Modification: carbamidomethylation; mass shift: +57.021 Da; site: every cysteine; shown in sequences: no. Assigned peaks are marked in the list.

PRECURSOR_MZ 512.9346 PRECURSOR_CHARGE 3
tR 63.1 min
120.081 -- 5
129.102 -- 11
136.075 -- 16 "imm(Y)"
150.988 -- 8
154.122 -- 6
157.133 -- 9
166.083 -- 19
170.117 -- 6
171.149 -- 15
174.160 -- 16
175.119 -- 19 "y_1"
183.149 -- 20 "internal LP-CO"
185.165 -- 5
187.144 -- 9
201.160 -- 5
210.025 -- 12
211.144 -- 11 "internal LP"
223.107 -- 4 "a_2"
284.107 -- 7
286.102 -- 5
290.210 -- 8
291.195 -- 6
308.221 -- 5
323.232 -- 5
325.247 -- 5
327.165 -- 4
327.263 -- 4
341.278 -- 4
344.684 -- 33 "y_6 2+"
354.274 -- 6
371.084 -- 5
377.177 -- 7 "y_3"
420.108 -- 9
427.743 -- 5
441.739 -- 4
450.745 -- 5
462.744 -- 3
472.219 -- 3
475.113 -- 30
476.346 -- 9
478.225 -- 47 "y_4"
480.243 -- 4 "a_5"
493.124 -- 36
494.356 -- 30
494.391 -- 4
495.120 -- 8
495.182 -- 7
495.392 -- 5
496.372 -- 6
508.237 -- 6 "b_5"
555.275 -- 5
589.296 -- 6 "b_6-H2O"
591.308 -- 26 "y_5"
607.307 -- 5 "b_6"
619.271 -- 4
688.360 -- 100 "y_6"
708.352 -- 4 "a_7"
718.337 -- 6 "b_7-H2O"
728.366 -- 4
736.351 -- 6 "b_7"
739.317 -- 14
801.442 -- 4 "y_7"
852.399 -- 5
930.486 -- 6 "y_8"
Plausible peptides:
- YSGSLVELPITSDR | 99%
Monoisotopic mass: 1535.7831 Da
Cleavages seen: 8 of 13
Protein match: Secreted aspartic protease 6 (SAP6, Q5AC08)
Protein positions: 256-269
Organism: Candida albicans

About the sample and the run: The sample comes from Candida albicans. Proteolytic enzyme: trypsin. The experiment used Q Exactive HF as its mass spectrometer.